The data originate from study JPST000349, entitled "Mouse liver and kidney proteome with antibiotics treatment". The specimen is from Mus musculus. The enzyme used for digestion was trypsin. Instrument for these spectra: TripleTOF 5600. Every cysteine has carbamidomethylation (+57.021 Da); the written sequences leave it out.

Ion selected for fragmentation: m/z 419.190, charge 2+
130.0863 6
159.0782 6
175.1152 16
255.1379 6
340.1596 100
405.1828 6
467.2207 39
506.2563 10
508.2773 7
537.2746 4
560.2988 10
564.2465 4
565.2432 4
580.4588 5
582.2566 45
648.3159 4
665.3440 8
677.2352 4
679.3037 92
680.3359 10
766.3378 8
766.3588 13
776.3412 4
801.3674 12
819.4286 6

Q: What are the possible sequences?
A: ASPDYER (0.99)

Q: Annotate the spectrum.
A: 159.0782 b2, 340.1596 y5 2+, 467.2207 y3, 564.2465 y4-H2O, 582.2566 y4, 679.3037 y5, 766.3378 y6

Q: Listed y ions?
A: y3, y4, y5 and y6.

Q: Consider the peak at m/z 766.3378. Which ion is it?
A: The peak at m/z 766.3378 is the ion y6, which here means the last 6 residues (SPDYER), charge 1+.

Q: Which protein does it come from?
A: Aldehyde dehydrogenase family 3 member A2 (Aldh3a2, P47740), residues 275 to 281 (other genes whose proteins hold it: 2).